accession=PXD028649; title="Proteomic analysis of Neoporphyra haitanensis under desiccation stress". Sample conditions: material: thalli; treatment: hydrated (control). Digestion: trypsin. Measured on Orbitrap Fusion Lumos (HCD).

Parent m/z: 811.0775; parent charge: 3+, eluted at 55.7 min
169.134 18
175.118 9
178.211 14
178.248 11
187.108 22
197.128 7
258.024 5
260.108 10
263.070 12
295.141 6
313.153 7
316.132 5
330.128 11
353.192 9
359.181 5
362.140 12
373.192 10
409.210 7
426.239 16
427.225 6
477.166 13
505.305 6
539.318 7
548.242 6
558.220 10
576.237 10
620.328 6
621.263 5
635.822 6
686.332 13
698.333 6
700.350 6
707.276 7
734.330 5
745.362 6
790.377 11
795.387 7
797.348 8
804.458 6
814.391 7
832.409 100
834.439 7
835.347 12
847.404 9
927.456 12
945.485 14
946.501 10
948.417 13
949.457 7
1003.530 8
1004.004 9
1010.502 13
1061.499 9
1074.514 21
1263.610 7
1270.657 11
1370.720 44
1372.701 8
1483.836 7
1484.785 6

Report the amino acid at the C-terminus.
Lysine, symbol K.

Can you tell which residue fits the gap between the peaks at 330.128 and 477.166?
A gap of 147.038 fits methionine (M) with oxidation, residue mass 147.035.

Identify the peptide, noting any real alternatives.
1. DVDM(ox)VMQILPTNLIPDDTEKK | near certain

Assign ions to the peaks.
832.41 = y7, 1370.72 = y12, 187.11 = a2, 426.24 = int LPTN, 945.49 = y8, 477.17 = b4, 948.42 = b8, 263.07 = int DM(ox), 362.14 = int VDM(ox), 835.35 = b7, 330.13 = b3, 373.19 = int MQI, 576.24 = b5, 558.22 = b5-H2O, 260.11 = int MQ, 1061.50 = b9, 313.15 = int PTN, 539.32 = int PTNLI, 707.28 = b6, 814.39 = y7-H2O, 620.33 = y5, 295.14 = int PTN-H2O, 548.24 = a5, 505.31 = y4, 359.18 = y6-H2O 2+

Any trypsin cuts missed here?
After K20; 1 in total.

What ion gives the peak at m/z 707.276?
m/z 707.276 is labelled b6, which refers to the first 6 residues (DVDMVM), charge 1+.

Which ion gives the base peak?
m/z 832.409: y7, the last 7 residues (PDDTEKK), charge 1+.

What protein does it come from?
Uncharacterized protein (I4F81_005541, A0ACC3BYM7, Pyropia yezoensis), residues 230 to 250.